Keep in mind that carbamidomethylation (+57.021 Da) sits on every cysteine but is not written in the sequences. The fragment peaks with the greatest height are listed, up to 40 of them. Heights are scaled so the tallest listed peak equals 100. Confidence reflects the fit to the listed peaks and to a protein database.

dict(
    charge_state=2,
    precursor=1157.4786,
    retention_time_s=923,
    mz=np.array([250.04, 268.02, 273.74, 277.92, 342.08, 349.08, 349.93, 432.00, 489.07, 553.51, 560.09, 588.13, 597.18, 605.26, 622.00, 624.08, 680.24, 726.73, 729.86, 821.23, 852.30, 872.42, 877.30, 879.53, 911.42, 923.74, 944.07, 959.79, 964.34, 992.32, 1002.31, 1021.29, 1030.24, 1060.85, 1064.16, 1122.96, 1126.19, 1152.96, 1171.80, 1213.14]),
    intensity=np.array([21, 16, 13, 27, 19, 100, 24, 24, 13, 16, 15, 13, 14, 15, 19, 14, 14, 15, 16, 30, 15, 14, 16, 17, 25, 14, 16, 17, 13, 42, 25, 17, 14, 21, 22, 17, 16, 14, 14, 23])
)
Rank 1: NYAADSPTSQEEAECSAAGAER
Probability: 90%
PTMs: only the fixed ones
Intensity explained: 31%
Cleavages seen: 6 of 21
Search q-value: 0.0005
Protein match: Moesin/ezrin/radixin homolog 1 (Cdep, A8JQT5)
Protein positions: 485-506
Neutral mass: 2312.943 Da
Order not fixed by the main ion series: N1-Y2, A4-S6, P7-E12, A13-E14, C15-A18, G19-R22
Fragment ions: b3 349.08, y8 821.23, b2 277.92, y4 432.00, a2 250.04, b6 622.00, y10 1021.29, b6-NH3 605.26

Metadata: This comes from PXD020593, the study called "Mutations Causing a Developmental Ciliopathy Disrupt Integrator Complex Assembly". Organisms in this study: Drosophila melanogaster and Homo sapiens. Recorded for this sample: strain: S2. Protease for the digest: trypsin. Data were collected on Orbitrap Fusion. MS2 resolution: low (0.5 m/z tolerance).